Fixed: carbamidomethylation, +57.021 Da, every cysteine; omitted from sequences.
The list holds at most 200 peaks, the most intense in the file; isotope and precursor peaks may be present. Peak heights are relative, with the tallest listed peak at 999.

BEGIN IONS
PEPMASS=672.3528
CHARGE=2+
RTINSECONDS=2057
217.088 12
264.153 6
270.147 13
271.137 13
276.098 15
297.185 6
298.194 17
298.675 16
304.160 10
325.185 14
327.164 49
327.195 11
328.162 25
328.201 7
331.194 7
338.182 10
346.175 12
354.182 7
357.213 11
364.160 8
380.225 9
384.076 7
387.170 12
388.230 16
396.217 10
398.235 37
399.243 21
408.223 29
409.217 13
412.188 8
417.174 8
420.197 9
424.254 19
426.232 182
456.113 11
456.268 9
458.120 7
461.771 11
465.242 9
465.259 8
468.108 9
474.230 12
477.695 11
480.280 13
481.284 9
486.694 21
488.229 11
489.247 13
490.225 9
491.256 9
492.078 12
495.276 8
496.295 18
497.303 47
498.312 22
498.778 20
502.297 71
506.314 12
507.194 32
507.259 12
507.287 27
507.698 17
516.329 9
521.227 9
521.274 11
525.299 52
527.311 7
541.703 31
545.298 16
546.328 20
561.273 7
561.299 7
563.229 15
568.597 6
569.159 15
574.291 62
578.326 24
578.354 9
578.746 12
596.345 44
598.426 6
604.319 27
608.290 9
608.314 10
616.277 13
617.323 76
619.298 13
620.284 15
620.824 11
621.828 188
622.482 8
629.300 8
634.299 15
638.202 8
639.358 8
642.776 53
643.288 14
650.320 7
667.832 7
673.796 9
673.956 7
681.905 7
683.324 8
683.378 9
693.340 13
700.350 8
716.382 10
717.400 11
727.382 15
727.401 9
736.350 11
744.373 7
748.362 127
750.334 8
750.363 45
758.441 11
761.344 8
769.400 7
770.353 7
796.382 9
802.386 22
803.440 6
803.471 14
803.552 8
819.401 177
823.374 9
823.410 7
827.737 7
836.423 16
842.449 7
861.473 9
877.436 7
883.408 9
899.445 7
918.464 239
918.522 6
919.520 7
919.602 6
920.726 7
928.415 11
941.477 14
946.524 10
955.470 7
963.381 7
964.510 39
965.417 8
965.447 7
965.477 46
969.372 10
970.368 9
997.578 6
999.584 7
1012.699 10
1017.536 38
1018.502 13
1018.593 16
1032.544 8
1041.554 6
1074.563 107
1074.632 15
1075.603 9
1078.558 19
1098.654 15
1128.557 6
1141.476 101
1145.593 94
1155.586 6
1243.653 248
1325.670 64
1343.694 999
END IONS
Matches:
#1 TPAGVVAMDVVER	very strong, 99%
Modifications: none; Formula: C57H98N16O19S; Calculated monoisotopic mass: 1342.6915 Da; Matched intensity: 57%; Cleavages seen: 11 of 12; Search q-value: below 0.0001; Protein match: Translocation and assembly module TamB C-terminal domain-containing protein (CCNA_01676, A0A0H3C8I6); Organism: Caulobacter vibrioides; Order taken from the database: E12-R13
Peaks accounted for: b3 (270.15) | y2 (304.16) | int(PAGV) (325.19) | b4 (327.16) | a5 (398.24) | a5+i (399.24) | b5-H2O (408.22) | int(PAGVV) (424.25) | b5 (426.23) | a6 (497.30) | y4 (502.30) | b6-H2O (507.29) | b6 (525.30) | b7-H2O (578.33) | b7 (596.35) | y5 (617.32) | y12^2 (621.83) | b8 (727.38) | y6 (748.36) | y7-NH3 (802.39) | y7 (819.40) | y8 (918.46) | b10 (941.48) | y9 (1017.54) | y10 (1074.56) | y11-NH3 (1128.56) | y11 (1145.59) | parent (1343.69)

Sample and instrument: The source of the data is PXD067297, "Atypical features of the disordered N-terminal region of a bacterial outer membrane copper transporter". Species sampled: Caulobacter vibrioides NA1000. Sample details: strain: NA1000; medium: PYE. Proteins were cut into peptides with trypsin. Instrument used: timsTOF Pro.